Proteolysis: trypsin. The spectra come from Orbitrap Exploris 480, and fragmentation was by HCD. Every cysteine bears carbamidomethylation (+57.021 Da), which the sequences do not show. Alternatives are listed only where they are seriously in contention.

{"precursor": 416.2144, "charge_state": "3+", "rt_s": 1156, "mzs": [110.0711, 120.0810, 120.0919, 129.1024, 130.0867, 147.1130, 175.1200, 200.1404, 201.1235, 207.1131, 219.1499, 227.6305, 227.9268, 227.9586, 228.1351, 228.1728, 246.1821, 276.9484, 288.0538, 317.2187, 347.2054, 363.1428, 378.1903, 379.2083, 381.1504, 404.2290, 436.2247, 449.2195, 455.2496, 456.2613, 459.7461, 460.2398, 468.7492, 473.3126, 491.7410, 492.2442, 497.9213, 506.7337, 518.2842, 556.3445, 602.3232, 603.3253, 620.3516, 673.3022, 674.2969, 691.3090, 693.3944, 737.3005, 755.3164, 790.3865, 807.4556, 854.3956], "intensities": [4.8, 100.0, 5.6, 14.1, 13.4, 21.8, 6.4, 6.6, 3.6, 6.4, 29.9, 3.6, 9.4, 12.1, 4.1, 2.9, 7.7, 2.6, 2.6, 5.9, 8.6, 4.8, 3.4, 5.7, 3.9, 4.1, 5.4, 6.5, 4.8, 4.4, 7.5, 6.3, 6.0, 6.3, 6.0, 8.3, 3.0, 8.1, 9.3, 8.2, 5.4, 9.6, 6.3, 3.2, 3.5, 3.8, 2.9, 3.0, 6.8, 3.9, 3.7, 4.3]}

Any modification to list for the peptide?
Yes, the following: oxidation on M6.

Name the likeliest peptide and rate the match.
FVENHM(ox)GVAVK (99%)

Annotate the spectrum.
147.1130,y(1) +K
246.1821,y(2) +V
317.2187,y(3) +A
473.3126,y(5) +GV
620.3516,y(6) +M(ox)
379.2083,y(7)^2+ +H
436.2247,y(8)^2+ +N
129.1024,y(1)-18
130.0867,y(1)-17
228.1728,y(2)-18
556.3445,y(6)-64
603.3253,y(6)-17
347.2054,y(7)-64^2+
807.4556,y(8)-64
404.2290,y(8)-64^2+
491.7410,y(9)-18^2+
492.2442,y(9)-17^2+
219.1499,a(2)
228.1351,int GVA
363.1428,int ENH-18
381.1504,int ENH
110.0711,imm H
120.0810,imm F

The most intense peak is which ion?
What appears at m/z 120.0810 is imm F, namely the immonium ion of phenylalanine.

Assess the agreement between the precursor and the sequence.
m/z calculated: 416.2131. Resulting error: +3.0 ppm.

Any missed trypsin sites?
It has none.